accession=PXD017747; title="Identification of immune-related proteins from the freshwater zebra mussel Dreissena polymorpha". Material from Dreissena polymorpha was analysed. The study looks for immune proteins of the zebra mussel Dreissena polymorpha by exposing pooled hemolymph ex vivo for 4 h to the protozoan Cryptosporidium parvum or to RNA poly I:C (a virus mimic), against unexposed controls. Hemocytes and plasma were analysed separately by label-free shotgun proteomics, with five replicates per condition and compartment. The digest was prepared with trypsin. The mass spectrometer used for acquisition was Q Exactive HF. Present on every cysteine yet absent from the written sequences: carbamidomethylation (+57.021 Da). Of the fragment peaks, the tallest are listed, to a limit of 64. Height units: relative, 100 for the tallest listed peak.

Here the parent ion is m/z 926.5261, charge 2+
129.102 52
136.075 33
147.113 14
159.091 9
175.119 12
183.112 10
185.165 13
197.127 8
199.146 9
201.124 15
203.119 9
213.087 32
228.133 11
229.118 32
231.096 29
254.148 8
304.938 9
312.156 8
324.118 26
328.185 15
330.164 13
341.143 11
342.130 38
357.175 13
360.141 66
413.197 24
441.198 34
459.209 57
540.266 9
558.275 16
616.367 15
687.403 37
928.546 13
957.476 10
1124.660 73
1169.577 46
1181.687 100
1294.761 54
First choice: ETEVVLGPVIQAGLDALK, 99%
Molecular formula: C83H142N20O27
Error: +1.3 ppm
Share of listed intensity explained: 77%
Bonds covered: 10 of 17
Species: Dreissena polymorpha
Observed mass: 1851.038 Da
Peak identities:
129.102 52 y(1)-H2O
136.075 33 ?
147.113 14 y(1)
159.091 9 ?
175.119 12 ?
183.112 10 ?
185.165 13 ?
197.127 8 internal PV
199.146 9 internal VV
201.124 15 internal EV-CO
203.119 9 ?
213.087 32 b(2)-H2O
228.133 11 ?
229.118 32 internal EV
231.096 29 b(2)
254.148 8 internal GPV
304.938 9 ?
312.156 8 internal TEV-H2O
324.118 26 ?
328.185 15 internal EVV
330.164 13 internal TEV
341.143 11 ?
342.130 38 b(3)-H2O
357.175 13 internal AGLD
360.141 66 b(3)
413.197 24 ?
441.198 34 b(4)-H2O
459.209 57 b(4)
540.266 9 b(5)-H2O
558.275 16 b(5)
616.367 15 y(6)
687.403 37 y(7)
928.546 13 y(9)
957.476 10 ?
1124.660 73 y(11)
1169.577 46 ?
1181.687 100 y(12)
1294.761 54 y(13)